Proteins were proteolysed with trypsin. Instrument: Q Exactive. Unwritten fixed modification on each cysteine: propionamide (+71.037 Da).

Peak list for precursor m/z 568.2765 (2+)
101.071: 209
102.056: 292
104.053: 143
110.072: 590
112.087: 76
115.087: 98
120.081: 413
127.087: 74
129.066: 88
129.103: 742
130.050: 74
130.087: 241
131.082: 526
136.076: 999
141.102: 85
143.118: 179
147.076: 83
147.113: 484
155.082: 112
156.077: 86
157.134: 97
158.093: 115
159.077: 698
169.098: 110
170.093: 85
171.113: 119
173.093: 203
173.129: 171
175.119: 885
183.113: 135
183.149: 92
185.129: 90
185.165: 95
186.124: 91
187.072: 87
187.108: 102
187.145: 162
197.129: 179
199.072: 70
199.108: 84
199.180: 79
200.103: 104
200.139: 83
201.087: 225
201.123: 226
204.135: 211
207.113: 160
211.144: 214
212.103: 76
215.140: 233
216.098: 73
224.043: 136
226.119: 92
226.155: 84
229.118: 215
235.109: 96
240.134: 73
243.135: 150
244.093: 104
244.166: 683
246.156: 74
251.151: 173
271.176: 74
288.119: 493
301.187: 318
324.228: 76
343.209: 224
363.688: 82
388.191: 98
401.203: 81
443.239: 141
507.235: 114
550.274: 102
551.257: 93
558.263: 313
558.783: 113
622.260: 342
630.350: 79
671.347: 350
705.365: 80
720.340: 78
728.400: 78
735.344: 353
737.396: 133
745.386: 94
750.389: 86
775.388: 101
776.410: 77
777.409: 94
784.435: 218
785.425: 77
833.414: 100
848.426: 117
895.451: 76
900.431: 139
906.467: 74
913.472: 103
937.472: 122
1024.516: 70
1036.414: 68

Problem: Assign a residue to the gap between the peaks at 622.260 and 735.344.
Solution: That is a gap of 113.084, so it matches leucine or isoleucine (L/I) (residue mass 113.084).

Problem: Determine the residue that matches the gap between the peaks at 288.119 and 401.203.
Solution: Gap: 113.084 | Match: leucine or isoleucine (L/I) | Residue mass: 113.084

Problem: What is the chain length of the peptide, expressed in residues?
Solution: Residues: 10.

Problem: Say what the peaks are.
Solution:
mz,ion
102.056,imm(E)
104.053,imm(M)
112.087,imm(R-NH3)
131.082,a2
158.093,y1-NH3
159.077,b2
175.119,y1
246.156,y2
288.119,b3
401.203,b4
443.239,y4-CH4SO
507.235,y4
558.263,y5-CH4SO
622.260,y5
671.347,y6-CH4SO
735.344,y6
784.435,y7-CH4SO
848.426,y7
913.472,y8-CH4SO

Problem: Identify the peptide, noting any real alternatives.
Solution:
- SAELLDNM(+15.99)AR, probability 0.99

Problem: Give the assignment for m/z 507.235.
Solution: Assignment for m/z 507.235: y4, i.e. the last 4 residues (NMAR), charge 1+.